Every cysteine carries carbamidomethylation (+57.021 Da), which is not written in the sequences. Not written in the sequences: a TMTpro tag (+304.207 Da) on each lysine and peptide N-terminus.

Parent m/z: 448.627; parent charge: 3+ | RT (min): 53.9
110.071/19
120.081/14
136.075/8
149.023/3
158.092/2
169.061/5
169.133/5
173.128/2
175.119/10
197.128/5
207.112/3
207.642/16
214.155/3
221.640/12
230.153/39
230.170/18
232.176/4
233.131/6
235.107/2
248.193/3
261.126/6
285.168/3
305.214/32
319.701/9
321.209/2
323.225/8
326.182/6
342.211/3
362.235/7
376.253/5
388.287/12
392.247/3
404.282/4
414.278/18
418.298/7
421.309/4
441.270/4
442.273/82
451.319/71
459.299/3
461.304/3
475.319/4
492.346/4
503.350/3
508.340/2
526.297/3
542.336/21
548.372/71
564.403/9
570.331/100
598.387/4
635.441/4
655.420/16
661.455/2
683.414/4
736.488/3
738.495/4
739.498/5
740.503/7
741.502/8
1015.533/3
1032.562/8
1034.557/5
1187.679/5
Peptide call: GLHALPK [fairly high, 95%]
Formula: C50[13C]14H108N12[15N]4O14; Theoretical neutral mass: 1342.8582 Da; Cleavages seen: 5 of 6; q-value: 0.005; From protein: Slit homolog 3 protein (Slit3, Q9WVB4); Position in protein: 742-748; Order taken from the database: H3-A4
Peaks accounted for:
110.071/19 [H immonium]
120.081/14 [?]
136.075/8 [?]
149.023/3 [?]
158.092/2 [?]
169.061/5 [?]
169.133/5 [?]
173.128/2 [?]
175.119/10 [?]
197.128/5 [?]
207.112/3 [?]
207.642/16 [?]
214.155/3 [?]
221.640/12 [?]
230.153/39 [?]
230.170/18 [?]
232.176/4 [?]
233.131/6 [?]
235.107/2 [?]
248.193/3 [?]
261.126/6 [?]
285.168/3 [?]
305.214/32 [tag ion]
319.701/9 [?]
321.209/2 [?]
323.225/8 [?]
326.182/6 [?]
342.211/3 [b4^2+]
362.235/7 [b1]
376.253/5 [?]
388.287/12 [?]
392.247/3 [?]
404.282/4 [?]
414.278/18 [?]
418.298/7 [?]
421.309/4 [?]
441.270/4 [?]
442.273/82 [?]
451.319/71 [y1]
459.299/3 [?]
461.304/3 [?]
475.319/4 [b2]
492.346/4 [?]
503.350/3 [?]
508.340/2 [?]
526.297/3 [?]
542.336/21 [?]
548.372/71 [y2]
564.403/9 [?]
570.331/100 [?]
598.387/4 [?]
635.441/4 [?]
655.420/16 [a4]
661.455/2 [y3]
683.414/4 [b4]
736.488/3 [?]
738.495/4 [?]
739.498/5 [?]
740.503/7 [?]
741.502/8 [?]
1015.533/3 [?]
1032.562/8 [?]
1034.557/5 [?]
1187.679/5 [?]

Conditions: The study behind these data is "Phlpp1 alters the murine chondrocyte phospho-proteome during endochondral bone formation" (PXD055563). The material is from Mus musculus. Sample conditions: material: chondrocytes; extract: total protein (unenriched); fraction: 03. The proteins underwent trypsin digestion. Mass spectrometer: Orbitrap Fusion Lumos.